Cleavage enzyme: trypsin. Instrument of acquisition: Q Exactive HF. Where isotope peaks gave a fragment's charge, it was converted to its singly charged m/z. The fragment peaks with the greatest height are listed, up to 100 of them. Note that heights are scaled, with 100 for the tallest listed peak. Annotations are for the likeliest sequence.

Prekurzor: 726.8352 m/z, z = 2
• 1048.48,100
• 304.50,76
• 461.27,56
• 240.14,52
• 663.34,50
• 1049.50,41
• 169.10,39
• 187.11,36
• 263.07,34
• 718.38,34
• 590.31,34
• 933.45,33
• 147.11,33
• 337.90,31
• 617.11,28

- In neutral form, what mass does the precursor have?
  Using (m/z − 1.00728) × 2, the mass is 1451.656 Da.

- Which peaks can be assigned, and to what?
  147.11 [y1] | 461.27 [y4] | 590.31 [y5] | 718.38 [y6] | 933.45 [y8] | 1048.48 [y9] | 187.11 [b2] | 169.10 [b2-H2O] | 240.14 [b3-H2O] | 263.07 [internal M[Oxidation]D]

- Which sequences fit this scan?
  VSAM[Oxidation]DNTQENSLK
Confidence: 99%

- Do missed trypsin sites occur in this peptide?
  Count: 0.

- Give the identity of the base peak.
  The identity of the m/z 1048.48 peak is y9: the last 9 residues (DNTQENSLK), charge 1+.

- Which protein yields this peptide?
  Isoform 2 of Band 4.1-like protein 1 (EPB41L1, Q9H4G0-2), residues 647 to 659.

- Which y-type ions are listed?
  y1, y4, y5, y6, y8 and y9.